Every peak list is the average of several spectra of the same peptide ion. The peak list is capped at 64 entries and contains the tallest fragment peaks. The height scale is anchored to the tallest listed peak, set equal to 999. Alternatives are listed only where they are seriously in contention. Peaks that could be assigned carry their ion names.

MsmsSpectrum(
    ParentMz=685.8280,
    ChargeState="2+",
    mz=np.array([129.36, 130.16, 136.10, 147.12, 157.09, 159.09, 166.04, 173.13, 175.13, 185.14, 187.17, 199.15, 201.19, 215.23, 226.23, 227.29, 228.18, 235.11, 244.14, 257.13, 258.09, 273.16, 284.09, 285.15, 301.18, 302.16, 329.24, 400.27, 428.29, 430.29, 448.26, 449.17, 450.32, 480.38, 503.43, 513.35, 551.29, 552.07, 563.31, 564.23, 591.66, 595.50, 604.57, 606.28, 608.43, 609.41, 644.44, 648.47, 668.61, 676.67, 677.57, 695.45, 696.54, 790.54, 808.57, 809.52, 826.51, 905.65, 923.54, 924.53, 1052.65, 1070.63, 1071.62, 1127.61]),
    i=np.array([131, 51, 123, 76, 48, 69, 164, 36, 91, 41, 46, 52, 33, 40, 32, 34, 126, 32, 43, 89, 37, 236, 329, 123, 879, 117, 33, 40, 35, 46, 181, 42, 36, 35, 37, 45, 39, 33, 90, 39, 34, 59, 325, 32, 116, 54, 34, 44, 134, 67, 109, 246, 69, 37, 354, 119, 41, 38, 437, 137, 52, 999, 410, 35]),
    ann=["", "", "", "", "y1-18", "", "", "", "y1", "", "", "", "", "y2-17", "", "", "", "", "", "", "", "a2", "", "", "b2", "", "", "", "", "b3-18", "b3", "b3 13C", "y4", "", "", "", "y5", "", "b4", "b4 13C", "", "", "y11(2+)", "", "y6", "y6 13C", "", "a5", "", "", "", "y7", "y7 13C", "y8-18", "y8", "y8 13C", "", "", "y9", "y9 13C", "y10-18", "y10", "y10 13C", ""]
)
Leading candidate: YHFDLSGTAFGR (0.99)
Formula: C63H87N17O18
Intensity explained: 66%

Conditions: The material is from Zea mays. How were the ions fragmented? By HCD. Fragment masses are of low resolution, good to about 0.5 m/z.